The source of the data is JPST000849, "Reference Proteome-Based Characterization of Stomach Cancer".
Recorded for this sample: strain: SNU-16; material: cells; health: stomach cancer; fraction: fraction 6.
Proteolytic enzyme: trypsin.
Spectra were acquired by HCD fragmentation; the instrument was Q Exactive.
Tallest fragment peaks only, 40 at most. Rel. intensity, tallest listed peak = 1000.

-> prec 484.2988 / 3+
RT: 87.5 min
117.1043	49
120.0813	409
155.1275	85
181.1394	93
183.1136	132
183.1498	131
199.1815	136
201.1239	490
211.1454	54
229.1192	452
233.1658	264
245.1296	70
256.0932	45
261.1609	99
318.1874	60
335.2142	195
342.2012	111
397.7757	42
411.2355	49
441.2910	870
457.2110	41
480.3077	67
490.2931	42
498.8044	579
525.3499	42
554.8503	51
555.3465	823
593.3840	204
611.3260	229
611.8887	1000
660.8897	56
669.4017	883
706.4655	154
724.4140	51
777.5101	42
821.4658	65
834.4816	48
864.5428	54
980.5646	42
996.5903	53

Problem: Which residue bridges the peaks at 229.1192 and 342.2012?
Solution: Taking the difference yields 113.0820, in agreement with leucine or isoleucine (L/I), residue mass 113.0841.

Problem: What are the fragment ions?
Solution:
ion	m/z
y1	181.1394
a2	201.1239
b2	229.1192
y3-NH3	318.1874
y3	335.2142
b3	342.2012
y7^2	397.7757
y8^2	441.2910
y4-NH3	480.3077
y9-NH3^2	490.2931
y9^2	498.8044
y10^2	555.3465
y11^2	611.8887
y12-NH3^2	660.8897
y12^2	669.4017
y7-NH3	777.5101
y8-NH3	864.5428

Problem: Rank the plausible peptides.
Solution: IDILDSALLR(+6)PGR(+6) (99%)